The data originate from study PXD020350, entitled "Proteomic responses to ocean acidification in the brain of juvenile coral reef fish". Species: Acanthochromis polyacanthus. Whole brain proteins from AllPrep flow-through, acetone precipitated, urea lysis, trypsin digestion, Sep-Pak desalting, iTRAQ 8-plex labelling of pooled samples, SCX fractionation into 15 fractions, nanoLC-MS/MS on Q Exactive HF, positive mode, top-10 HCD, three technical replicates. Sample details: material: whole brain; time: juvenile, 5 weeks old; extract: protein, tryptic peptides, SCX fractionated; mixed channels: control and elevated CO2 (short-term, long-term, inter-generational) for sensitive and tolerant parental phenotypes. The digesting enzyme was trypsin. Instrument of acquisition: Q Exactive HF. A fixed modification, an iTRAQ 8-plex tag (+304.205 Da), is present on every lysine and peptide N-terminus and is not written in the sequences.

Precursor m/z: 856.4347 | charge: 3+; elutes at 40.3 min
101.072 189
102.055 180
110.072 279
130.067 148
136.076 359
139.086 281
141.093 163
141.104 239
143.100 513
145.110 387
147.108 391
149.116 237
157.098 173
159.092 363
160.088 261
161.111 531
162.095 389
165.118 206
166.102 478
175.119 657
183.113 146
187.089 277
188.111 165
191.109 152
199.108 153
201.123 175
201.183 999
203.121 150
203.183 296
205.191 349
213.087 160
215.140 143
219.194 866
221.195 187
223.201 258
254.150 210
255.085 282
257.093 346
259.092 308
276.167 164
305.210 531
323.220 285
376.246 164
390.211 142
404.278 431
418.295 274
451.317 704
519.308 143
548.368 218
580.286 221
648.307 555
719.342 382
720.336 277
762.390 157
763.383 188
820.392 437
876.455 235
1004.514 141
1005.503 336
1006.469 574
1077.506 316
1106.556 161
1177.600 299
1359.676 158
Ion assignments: 102.055 = imm(E); 159.092 = imm(W); 175.119 = y1; 276.167 = y2; 390.211 = y3; 404.278 = b1; 519.308 = b2; 648.307 = y6; 719.342 = y7; 763.383 = b4; 820.392 = y8; 876.455 = b5; 1005.503 = b6; 1006.469 = y9; 1077.506 = y10; 1106.556 = b7; 1177.600 = b8
Proposed peptide: VN[Deamidated]DELETAVTLAWTAGSNNTR - very high, 98%
Formula: C102[13C]7H175N30[15N]O40 | Precursor mass error: +0.2 ppm | Bonds covered: 15 of 20 | Precursor neutral mass: 2566.282 Da